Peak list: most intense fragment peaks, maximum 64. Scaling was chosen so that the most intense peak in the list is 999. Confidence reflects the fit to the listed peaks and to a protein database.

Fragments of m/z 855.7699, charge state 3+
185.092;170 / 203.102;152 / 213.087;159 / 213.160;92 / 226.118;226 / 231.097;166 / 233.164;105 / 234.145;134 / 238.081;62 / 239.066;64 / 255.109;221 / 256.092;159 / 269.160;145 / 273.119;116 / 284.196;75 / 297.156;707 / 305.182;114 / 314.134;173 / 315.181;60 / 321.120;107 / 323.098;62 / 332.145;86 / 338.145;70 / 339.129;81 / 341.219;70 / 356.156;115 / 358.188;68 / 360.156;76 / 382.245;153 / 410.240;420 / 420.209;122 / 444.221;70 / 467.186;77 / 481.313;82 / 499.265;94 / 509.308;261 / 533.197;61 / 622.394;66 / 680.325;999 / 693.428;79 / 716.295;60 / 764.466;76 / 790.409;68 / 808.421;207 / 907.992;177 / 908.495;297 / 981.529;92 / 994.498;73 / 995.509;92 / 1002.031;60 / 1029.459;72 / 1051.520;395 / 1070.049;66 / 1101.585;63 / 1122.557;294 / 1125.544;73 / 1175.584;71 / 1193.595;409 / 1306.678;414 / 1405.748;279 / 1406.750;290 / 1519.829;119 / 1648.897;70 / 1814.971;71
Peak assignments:
ion	m/z
y2	234.145
y3	305.182
y4	420.209
y6	680.325
y7	808.421
y8	994.498
y9	1051.520
y10	1122.557
y11	1193.595
y12	1306.678
y13	1405.748
y18	1814.971
y18²⁺	907.992
y19²⁺	981.529
b3	273.119
y7-H2O	790.409
y11-H2O	1175.584
b3-H2O	255.109
b3-NH3	256.092
b4-H2O	356.156
b11-H2O	1029.459
int. TT-H2O	185.092
int. TT	203.102
int. TE-H2O	213.087
int. IV	213.160
int. PAG	226.118
int. TE	231.097
int. AIV	284.196
int. PAGA	297.156
int. TTE-H2O	314.134
int. WK	315.181
int. TTE	332.145
int. GAIV	341.219
int. PAGAI	410.240
int. PAGAIV	509.308
y18²⁺ isotope	908.495
y13 isotope	1406.750
ID: NGTTETFPAGAIVLAAGWKPYDASK [99%]
Modifications: none | Calculated mass: 2564.2911 Da | Precursor mass error: -1.3 ppm | Matched intensity: 78% | Cleavages seen: 14 of 24 | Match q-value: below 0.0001 | Source protein: Heterodisulfide reductase, subunit A/hydrogenase, delta subunit, putative (CT0867, Q8KE25) | Residues: 239-263 | Order not shown by the fragments: N1-T3, T4-T6, P8-I12, P20-Y21, S24-K25

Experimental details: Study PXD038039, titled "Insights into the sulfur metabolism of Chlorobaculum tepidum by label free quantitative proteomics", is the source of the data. Taxonomy: Chlorobaculum tepidum TLS. The sample: material: whole cell lysate; time: 40 hours post incubation. The peptides result from digestion with trypsin. Precursor fragmentation: HCD.